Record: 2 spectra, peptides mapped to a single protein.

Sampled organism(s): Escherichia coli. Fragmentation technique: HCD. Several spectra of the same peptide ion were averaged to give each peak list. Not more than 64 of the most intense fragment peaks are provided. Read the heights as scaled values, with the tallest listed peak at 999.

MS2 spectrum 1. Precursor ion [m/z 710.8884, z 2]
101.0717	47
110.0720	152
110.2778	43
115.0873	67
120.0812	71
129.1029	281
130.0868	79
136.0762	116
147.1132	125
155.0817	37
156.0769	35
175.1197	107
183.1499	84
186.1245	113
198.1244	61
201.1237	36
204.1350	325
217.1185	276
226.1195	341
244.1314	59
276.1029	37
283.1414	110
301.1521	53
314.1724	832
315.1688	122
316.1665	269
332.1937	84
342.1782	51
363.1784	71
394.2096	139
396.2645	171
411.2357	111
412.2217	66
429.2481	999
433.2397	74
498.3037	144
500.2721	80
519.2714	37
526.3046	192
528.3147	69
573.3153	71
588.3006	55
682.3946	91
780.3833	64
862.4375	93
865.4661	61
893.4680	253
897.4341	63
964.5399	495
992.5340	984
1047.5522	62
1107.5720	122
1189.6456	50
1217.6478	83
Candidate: AGYARNFLVPQGK, probability 0.99
Fragment matches:
- y4, 429.2481
- b9, 992.5340
- a9, 964.5399
- PQ internal, 226.1195
- y2, 204.1350
- y1-H2O, 129.1029
- b8, 893.4680
- y1, 147.1132
- y3-NH3, 315.1688
- immonium Y, 136.0762
- y2-H2O, 186.1245
- y4-H2O, 411.2357
- PQG internal, 283.1414
- y3, 332.1937
- b11, 1217.6478
- y1-NH3, 130.0868
- immonium F, 120.0812
- y5, 528.3147
- y4-NH3, 412.2217
- b7, 780.3833
- PQ-CO internal, 198.1244
- a8, 865.4661
- a11, 1189.6456
- a2, 101.0717
- b5, 519.2714

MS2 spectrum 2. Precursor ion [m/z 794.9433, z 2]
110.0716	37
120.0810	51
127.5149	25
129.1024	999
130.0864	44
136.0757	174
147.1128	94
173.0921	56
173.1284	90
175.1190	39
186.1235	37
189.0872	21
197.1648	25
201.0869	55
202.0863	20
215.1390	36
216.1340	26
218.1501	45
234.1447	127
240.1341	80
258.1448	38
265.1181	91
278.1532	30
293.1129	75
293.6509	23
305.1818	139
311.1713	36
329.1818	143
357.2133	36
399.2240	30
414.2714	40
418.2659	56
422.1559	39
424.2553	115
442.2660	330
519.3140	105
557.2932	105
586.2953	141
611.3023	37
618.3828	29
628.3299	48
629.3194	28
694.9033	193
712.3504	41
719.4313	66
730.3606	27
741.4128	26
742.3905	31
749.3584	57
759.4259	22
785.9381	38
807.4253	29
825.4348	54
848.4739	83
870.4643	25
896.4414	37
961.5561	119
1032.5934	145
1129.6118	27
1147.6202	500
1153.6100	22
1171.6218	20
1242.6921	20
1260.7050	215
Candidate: AEKIN(deam)ALETVTIASK, probability 0.99
Fragment matches:
- y1-H2O, 129.1024
- y11, 1147.6202
- b4, 442.2660
- y12, 1260.7050
- y13²⁺, 694.9033
- y10, 1032.5934
- b3, 329.1818
- y3, 305.1818
- y2, 234.1447
- y9, 961.5561
- b4-H2O, 424.2553
- b5, 557.2932
- y5, 519.3140
- y1, 147.1128
- y8, 848.4739
- EK-H2O internal, 240.1341
- y7, 719.4313
- a2, 173.0921
- y4, 418.2659
- b2, 201.0869
- b6, 628.3299
- y1-NH3, 130.0864
- a4, 414.2714
- p-H2O²⁺, 785.9381
- EK internal, 258.1448
- b6-NH3, 611.3023
- TI internal, 215.1390
- KIN(deam) internal, 357.2133
- b3-H2O, 311.1713
- y6, 618.3828
- y11-H2O, 1129.6118
- b7, 741.4128
- y2-H2O, 216.1340
- b8, 870.4643
- y14²⁺, 759.4259
- b11-H2O, 1153.6100
- b2+i, 202.0863
- b11, 1171.6218
- y12-H2O, 1242.6921

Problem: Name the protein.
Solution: Large ribosomal subunit protein bL9 (rplI, P0A7R1).

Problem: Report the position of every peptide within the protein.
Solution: AGYARNFLVPQGK (23-35), AEKINALETVTIASK (69-83).

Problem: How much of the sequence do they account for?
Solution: The peptides include 28 of the 149 residues of the protein (19%).